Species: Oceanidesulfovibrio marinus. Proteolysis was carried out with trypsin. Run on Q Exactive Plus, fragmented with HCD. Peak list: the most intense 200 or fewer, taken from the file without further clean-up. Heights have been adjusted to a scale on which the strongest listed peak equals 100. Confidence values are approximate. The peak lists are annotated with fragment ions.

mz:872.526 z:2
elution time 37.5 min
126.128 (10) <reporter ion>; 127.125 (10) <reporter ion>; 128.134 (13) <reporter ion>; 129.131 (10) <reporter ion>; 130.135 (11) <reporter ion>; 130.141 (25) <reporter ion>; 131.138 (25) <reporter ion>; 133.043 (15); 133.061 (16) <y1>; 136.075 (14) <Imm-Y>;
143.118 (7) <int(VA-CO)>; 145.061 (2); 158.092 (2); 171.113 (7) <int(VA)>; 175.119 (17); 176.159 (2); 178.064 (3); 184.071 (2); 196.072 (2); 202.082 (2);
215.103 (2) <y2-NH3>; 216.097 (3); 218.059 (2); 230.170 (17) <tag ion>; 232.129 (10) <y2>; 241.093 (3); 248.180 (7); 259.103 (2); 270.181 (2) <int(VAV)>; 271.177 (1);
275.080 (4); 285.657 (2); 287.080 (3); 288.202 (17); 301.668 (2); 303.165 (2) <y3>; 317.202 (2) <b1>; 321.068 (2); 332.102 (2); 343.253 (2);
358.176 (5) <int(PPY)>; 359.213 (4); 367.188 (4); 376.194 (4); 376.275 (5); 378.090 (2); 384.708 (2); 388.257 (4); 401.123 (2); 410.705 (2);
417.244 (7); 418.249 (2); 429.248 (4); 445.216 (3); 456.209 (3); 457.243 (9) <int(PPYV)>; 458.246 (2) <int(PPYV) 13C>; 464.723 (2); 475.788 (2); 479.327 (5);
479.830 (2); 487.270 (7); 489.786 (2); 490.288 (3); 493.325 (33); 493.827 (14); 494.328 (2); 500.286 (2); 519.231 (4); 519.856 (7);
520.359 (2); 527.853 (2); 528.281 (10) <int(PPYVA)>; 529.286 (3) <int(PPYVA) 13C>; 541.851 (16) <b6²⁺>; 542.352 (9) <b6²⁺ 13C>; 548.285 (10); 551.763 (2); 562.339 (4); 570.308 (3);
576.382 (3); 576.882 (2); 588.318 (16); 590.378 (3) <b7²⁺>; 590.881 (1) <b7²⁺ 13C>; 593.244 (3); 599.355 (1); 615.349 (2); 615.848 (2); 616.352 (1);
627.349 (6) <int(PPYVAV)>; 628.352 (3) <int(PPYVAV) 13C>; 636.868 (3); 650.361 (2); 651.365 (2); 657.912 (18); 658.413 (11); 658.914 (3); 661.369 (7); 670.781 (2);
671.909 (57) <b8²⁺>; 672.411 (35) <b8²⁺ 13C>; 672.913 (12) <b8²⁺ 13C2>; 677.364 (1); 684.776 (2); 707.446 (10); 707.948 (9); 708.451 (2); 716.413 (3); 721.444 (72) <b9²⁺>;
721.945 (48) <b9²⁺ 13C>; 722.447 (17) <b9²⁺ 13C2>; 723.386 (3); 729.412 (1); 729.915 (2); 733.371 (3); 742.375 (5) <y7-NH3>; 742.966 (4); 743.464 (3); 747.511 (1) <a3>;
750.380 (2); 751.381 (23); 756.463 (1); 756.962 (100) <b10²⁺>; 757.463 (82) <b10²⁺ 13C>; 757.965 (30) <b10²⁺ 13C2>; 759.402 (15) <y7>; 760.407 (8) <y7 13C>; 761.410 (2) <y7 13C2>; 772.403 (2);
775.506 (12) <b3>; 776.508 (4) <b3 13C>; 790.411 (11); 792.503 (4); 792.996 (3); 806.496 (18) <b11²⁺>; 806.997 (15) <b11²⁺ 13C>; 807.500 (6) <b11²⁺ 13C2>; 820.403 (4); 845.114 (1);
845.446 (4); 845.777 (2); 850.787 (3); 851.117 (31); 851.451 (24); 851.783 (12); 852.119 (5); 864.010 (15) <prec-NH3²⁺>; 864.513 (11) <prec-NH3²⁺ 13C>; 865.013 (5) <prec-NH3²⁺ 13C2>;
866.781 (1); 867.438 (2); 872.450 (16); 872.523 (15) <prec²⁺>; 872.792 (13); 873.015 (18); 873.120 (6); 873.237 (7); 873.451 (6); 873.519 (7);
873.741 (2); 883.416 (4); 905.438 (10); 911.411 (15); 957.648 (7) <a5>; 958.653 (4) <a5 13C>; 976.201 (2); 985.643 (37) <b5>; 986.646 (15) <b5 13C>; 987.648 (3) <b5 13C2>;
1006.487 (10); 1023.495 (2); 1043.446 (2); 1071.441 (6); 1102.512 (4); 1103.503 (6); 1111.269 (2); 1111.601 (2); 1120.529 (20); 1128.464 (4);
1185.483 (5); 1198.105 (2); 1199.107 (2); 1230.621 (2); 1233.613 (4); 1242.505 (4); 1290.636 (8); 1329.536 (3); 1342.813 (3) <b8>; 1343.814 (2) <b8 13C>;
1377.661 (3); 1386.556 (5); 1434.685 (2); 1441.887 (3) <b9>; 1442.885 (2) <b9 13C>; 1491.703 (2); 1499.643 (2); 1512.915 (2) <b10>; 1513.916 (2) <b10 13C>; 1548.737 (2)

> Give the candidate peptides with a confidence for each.
1. (+229.16)-STK(+229.16)PLPPYVAVN, 99%

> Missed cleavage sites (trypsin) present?
No missed sites.

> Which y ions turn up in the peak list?
y1, y2, y3 and y7.

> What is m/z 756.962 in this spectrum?
Peak m/z 756.962 -> b10²⁺: the first 10 residues (STKPLPPYVA), charge 2+.